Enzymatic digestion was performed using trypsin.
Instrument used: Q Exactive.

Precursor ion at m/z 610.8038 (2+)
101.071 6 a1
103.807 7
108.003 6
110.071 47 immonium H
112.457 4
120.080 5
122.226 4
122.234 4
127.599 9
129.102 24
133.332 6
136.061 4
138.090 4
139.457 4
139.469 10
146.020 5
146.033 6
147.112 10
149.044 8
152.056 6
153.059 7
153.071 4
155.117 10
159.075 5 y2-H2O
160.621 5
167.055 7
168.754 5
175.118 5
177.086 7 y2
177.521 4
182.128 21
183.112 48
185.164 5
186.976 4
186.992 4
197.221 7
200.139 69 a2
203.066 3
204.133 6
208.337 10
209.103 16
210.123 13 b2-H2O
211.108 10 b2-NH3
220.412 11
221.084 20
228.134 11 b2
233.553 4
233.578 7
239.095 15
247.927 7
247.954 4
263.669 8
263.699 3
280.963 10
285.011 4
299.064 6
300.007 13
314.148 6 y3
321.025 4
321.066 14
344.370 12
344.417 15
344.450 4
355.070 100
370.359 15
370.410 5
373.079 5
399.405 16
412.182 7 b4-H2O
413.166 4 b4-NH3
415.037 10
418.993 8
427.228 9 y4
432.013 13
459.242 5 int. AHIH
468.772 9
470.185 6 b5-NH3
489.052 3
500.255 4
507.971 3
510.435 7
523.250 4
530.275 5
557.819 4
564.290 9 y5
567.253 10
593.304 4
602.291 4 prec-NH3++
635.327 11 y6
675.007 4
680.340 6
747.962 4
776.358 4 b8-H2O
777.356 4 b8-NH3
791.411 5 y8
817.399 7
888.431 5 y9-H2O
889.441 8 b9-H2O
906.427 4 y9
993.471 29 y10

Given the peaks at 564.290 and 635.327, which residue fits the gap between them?
Spacing 71.037 -> alanine (A), residue mass 71.037.

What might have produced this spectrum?
1) QVSDGVAHIHAS (very high)

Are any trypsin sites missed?
No, none.

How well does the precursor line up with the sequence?
Error -1.2 ppm vs. calculated m/z 610.8046.

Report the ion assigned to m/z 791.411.
m/z 791.411 is identified as y8, representing the last 8 residues (GVAHIHAS), charge 1+.